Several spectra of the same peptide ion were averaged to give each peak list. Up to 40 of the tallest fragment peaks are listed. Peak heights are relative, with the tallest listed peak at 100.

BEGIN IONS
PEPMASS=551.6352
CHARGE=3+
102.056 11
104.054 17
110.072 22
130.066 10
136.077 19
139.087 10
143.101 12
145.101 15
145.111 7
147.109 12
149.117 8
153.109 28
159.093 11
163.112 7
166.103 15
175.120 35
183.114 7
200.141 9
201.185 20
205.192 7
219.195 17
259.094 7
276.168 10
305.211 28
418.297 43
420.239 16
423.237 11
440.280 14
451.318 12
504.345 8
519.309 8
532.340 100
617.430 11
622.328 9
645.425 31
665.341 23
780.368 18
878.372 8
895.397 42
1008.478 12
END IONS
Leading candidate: [+304.2054]-INLLDDNQFTR (confidence 99%)
Mods: an iTRAQ 8-plex tag on the N-terminus
Formula: C65[13C]7H117N20[15N]O23
Calculated monoisotopic mass: 1651.8836 Da
Backbone bonds with an ion: 9 of 10
Annotated peaks: {"y1": 175.120, "y2": 276.168, "intact tag": 305.211, "b1": 418.297, "y3": 423.237, "a2": 504.345, "b2": 532.340, "a3": 617.430, "b3": 645.425, "y5": 665.341, "y6": 780.368, "y7-NH3": 878.372, "y7": 895.397, "y8": 1008.478}

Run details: This one is from Escherichia coli. Fragmented by HCD.